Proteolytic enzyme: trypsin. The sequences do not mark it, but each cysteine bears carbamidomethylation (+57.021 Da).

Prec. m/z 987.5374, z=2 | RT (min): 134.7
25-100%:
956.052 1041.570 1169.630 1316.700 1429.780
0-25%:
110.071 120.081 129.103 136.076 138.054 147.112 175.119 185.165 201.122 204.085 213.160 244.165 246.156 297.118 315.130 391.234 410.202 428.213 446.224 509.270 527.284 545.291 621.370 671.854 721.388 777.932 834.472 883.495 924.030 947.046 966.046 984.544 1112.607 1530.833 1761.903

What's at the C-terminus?
Arginine, i.e. R.

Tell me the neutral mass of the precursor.
1973.060 Da [(m/z − 1.00728) × 2].

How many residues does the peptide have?
19 residues long.

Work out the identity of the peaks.
y12 (1316.700); y11 (1169.630); y9 (1041.570); y13 (1429.780); Imm-Y (136.076); y10 (1112.607); Imm-F (120.081); a2 (185.165); y1 (175.119); b2 (213.160); y14 (1530.833); b6-18 (527.284); y2 (246.156); y5 (621.370); y8 (984.544); int(LS) (201.122); y7 (883.495); b6 (545.291); y17 (1761.903)

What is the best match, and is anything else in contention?
VLSGSTLFGAGTYVYLVAR
Reliability: near certain, 99%